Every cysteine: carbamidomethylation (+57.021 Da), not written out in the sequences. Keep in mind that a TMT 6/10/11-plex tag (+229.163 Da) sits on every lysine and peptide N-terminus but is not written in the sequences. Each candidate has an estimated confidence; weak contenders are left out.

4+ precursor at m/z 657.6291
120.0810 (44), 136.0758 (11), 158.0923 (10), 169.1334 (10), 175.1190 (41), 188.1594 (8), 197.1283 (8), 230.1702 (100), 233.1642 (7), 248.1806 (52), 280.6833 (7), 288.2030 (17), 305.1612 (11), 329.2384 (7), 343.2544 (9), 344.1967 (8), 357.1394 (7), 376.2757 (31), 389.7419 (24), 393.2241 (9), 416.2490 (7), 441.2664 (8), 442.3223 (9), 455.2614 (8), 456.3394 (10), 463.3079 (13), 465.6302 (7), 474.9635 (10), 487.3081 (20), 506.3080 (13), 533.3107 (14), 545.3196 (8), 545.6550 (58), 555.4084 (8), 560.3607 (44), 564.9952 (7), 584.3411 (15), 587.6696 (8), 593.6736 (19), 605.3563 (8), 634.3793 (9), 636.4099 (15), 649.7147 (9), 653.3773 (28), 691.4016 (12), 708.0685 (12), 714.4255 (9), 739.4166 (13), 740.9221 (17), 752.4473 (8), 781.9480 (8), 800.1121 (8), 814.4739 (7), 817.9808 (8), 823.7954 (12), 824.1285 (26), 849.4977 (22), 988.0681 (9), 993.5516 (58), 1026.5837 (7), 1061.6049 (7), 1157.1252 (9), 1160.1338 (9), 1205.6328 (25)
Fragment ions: 175.1190 y1 | 393.2241 y3 | 506.3080 y4 | 653.3773 y5 | 752.4473 y6 | 849.4977 y7 | 993.5516 y9 | 1205.6328 y11 | 781.9480 y12 2+ | 416.2490 b1 | 533.3107 b4 2+ | 474.9635 b5 3+ | 817.9808 b7 2+ | 545.6550 b7 3+ | 593.6736 b9 3+ | 988.0681 b11 2+ | 1061.6049 b12 2+ | 708.0685 b12 3+ | 158.0923 y1-NH3 | 305.1612 y2-NH3 | 169.1334 internal PV-CO | 197.1283 internal PV | 344.1967 internal PVF | 357.1394 internal PDGS | 487.3081 internal EK | 120.0810 imm(F) | 136.0758 imm(Y) | 230.1702 whole tag
Suggested sequence: WKYEKPDGSPVFIAFR
P(correct): 0.99
Lower-ranked matches: none
Molecular formula: C118[13C]12H194N25[15N]3O29 | Theoretical neutral mass: 2626.4880 Da | Mass error: -0.3 ppm | Share of listed intensity explained: 55% | Source protein: CD166 antigen (ALCAM, Q13740) | Position in protein: 56-71 | Residues whose order the peaks leave open: K2-E4, P6-D7, G8-S9, A14-F15

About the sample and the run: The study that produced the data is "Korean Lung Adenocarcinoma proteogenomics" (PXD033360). Sampled organism(s): Homo sapiens. Sample conditions: material: lung tissue; clinical group: never-smoker lung adenocarcinoma without EGFR or ALK alteration; extract: tryptic peptides, high-pH reversed-phase fraction, global proteome; fraction: 3. Cleaved with trypsin. MS instrument: Q Exactive | fragmentation: HCD.